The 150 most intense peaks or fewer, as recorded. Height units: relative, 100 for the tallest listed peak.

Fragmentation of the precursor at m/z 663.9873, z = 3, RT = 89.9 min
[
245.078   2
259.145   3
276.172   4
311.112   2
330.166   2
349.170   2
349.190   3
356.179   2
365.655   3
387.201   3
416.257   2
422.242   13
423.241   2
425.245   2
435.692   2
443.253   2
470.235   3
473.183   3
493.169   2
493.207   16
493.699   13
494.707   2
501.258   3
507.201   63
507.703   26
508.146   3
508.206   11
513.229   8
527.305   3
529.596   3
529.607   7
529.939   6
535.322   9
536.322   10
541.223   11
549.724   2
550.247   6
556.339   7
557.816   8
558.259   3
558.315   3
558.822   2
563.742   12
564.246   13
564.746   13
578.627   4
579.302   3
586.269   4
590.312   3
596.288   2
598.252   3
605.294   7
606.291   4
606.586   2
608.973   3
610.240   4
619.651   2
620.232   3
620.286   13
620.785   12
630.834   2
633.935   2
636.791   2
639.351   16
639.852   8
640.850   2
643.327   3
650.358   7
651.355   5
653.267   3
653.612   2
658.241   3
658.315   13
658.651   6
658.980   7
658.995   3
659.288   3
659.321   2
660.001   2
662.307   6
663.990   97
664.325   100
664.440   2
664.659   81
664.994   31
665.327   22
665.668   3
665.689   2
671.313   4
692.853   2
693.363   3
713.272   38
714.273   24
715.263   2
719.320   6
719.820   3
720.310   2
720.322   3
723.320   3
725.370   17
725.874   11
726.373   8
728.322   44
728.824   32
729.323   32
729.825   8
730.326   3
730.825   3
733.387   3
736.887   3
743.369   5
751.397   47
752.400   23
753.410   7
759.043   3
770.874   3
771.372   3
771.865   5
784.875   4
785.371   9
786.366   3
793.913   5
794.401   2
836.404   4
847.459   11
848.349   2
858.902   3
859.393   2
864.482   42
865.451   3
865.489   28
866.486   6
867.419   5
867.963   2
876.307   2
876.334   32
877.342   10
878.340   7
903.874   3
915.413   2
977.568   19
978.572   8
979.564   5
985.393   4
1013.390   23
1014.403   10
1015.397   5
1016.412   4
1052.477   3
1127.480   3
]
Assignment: C[+39.9949]IFHGDYHILTDIFQK [likely, 70%]
Precursor neutral mass: 1988.940 Da
Labelled peaks:
m/z 422.24: y3
m/z 535.32: y4
m/z 650.36: y5
m/z 751.40: y6
m/z 864.48: y7
m/z 977.57: y8
m/z 557.82: y9²⁺
m/z 639.35: y10²⁺
m/z 725.37: y12²⁺
m/z 529.61: y13³⁺
m/z 578.63: y14³⁺
m/z 541.22: b4
m/z 598.25: b5
m/z 713.27: b6
m/z 876.33: b7
m/z 1013.39: b8
m/z 507.20: b8²⁺
m/z 563.74: b9²⁺
m/z 620.29: b10²⁺
m/z 728.32: b12²⁺
m/z 733.39: y6-H2O
m/z 847.46: y7-NH3
m/z 630.83: y10-NH3²⁺
m/z 719.32: b12-H2O²⁺
m/z 513.23: a4
m/z 985.39: a8
m/z 658.32: p-NH3³⁺
m/z 663.99: p³⁺
m/z 330.17: int LTD
m/z 443.25: int ILTD
m/z 423.24: y3 iso1
m/z 507.70: b8²⁺ iso1
m/z 508.21: b8²⁺ iso2
m/z 529.94: y13³⁺ iso1
m/z 558.32: y9²⁺ iso1
m/z 558.82: y9²⁺ iso2
m/z 564.25: b9²⁺ iso1
m/z 564.75: b9²⁺ iso2
m/z 620.79: b10²⁺ iso1
m/z 639.85: y10²⁺ iso1
m/z 651.36: y5 iso1
m/z 658.65: p-NH3³⁺ iso1
m/z 658.98: p-NH3³⁺ iso2
m/z 659.32: p-NH3³⁺ iso3
m/z 664.33: p³⁺ iso1
m/z 664.66: p³⁺ iso2
m/z 664.99: p³⁺ iso3
m/z 714.27: b6 iso1
m/z 719.82: b12-H2O²⁺ iso1
m/z 720.32: b12-H2O²⁺ iso2
m/z 725.87: y12²⁺ iso1
m/z 726.37: y12²⁺ iso2
m/z 728.82: b12²⁺ iso1
m/z 729.32: b12²⁺ iso2
m/z 729.83: b12²⁺ iso3
m/z 752.40: y6 iso1
m/z 753.41: y6 iso2
m/z 865.49: y7 iso1
m/z 866.49: y7 iso2
m/z 877.34: b7 iso1
m/z 878.34: b7 iso2
m/z 978.57: y8 iso1

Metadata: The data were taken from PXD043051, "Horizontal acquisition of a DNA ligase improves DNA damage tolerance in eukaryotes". Sample species: Adineta vaga. Sample details: material: whole animal soluble protein extract. The proteins had been digested by trypsin. Instrument | timsTOF Pro.